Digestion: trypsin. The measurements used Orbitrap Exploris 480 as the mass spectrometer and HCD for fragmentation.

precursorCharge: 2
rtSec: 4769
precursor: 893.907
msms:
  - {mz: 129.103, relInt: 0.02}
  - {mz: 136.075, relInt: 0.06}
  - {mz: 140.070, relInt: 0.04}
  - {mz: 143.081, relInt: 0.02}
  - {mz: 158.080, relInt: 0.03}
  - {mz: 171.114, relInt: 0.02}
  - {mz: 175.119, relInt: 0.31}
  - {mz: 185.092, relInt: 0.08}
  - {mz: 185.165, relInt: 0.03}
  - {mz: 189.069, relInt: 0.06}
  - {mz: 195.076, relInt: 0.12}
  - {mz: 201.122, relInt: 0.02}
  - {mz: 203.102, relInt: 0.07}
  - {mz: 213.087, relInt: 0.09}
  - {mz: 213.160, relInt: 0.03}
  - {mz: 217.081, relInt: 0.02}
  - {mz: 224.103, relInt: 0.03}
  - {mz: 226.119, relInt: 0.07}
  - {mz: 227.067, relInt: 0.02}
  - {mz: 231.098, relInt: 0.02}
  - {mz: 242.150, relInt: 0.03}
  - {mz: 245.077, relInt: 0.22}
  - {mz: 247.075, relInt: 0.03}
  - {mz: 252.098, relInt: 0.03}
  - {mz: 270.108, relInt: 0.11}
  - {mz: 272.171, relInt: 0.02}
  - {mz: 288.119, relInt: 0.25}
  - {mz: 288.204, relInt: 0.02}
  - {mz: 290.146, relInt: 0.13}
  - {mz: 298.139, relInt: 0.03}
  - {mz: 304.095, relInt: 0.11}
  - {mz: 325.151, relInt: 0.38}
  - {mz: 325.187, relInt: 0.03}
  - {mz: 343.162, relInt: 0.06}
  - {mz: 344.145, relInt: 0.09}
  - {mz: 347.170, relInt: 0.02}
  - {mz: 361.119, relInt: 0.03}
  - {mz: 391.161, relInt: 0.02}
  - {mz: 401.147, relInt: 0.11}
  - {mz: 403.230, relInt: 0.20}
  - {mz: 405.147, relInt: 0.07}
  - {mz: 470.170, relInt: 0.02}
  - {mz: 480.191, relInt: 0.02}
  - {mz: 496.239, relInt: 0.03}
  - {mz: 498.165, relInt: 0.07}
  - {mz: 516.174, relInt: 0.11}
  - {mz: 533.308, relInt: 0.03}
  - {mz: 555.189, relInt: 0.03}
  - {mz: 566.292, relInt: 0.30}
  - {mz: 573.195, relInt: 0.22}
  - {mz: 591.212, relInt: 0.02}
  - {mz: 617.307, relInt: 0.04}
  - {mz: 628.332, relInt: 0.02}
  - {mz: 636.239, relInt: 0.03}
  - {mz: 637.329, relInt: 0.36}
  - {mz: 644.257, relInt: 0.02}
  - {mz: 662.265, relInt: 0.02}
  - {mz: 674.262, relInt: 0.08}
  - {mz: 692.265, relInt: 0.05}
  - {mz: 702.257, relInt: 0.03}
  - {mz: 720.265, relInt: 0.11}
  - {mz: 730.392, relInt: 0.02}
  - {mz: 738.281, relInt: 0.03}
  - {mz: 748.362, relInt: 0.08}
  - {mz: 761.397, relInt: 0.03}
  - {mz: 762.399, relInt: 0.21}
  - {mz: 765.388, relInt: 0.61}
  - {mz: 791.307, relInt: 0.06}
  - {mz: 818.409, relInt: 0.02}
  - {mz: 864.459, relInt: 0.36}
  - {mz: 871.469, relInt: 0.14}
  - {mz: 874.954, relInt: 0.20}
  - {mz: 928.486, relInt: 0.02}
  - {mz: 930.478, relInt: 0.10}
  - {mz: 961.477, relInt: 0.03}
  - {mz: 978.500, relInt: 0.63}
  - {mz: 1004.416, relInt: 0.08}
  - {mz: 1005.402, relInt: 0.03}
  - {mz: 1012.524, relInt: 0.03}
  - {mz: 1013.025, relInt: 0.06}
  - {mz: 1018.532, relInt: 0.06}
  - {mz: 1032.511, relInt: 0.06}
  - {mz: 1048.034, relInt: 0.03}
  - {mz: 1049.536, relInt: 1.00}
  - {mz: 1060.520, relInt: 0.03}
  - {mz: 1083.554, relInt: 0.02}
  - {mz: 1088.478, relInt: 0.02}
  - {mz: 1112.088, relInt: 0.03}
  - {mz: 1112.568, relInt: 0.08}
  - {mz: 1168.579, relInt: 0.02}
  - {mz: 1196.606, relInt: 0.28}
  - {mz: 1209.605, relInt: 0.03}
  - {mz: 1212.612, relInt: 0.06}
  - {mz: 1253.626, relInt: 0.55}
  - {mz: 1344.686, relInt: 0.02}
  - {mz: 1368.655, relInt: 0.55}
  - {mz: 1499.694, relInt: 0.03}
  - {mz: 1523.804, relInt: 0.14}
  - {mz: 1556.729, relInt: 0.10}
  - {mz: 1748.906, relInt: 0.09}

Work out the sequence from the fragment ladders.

Precursor m/z 893.907, charge 2+, neutral mass 1785.799 Da.

y ladder, starting at 19.018 for water plus a proton, read from the C-terminus:
y1 175.119: +156.101 = R
y2 290.146: +115.027 = D
y3 403.230: +113.084 = L/I
y4 566.292: +163.062 = Y
y5 637.329: +71.037 = A
y6 765.388: +128.059 = Q
y7 864.459: +99.071 = V
y8 978.500: +114.041 = N
y9 1049.536: +71.036 = A
y10 1196.606: +147.070 = F
y11 1253.626: +57.020 = G
y12 1368.655: +115.029 = D
y13 1499.694: +131.039 = M
y14 1556.729: +57.035 = G
Taking the last y ion from MH+ leaves 230.08 = maybe E + T; order not shown

Beginning at a proton (1.007), read the b ions from the N-terminus:
b2 231.098: +230.091 = maybe E + T, or M + V; order not shown
b3 288.119: +57.021 = G
b? 591.212: +303.093 = an open gap
b? 738.281: +147.069 = F

Partial sequence: [230.091 Da]GMDGFANVQAYLDR. Mass does not tell L from I, so L stands for either.

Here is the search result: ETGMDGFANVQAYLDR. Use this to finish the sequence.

The gap of 230.091 is ET, calculated 230.090.
The peptide's calculated mass is 1785.799 Da.

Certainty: 99%
What each peak is:
y1 +R	175.119
y2 +D	290.146
y3 +L	403.230
y4 +Y	566.292
y5 +A	637.329
y6 +Q	765.388
y7 +V	864.459
y8 +N	978.500
y9 +A	1049.536
y10 +F	1196.606
y11 +G	1253.626
y12 +D	1368.655
y13 +M	1499.694
y14 +G	1556.729
b2 +ET	231.098
b3 +G	288.119
b6 +MDG	591.212
b7 +F	738.281
y6-NH3	748.362
y8-NH3	961.477
y9-NH3	1032.511
b2-H2O	213.087
b3-H2O	270.108
b4-H2O	401.147
b5-H2O	516.174
b6-H2O	573.195
b7-H2O	720.265
b8-H2O	791.307
b10-H2O	1004.416
b10-NH3	1005.402
a2	203.102
int(GM)	189.069
int(MD)	247.075
int(GMD)	304.095
int(GMDG)	361.119
int(DGFA)	391.161
int(TGMD)	405.147
immonium Y	136.075
Probable second peptide in the scan: EDVLGAAFQPQPLTGHFPQETQLR (3+, m/z 893.79): b2 245.077, y2 288.204, b3 344.145, y7 871.469, y8 1018.532, y10 1212.612, y13 1523.804, y15 1748.906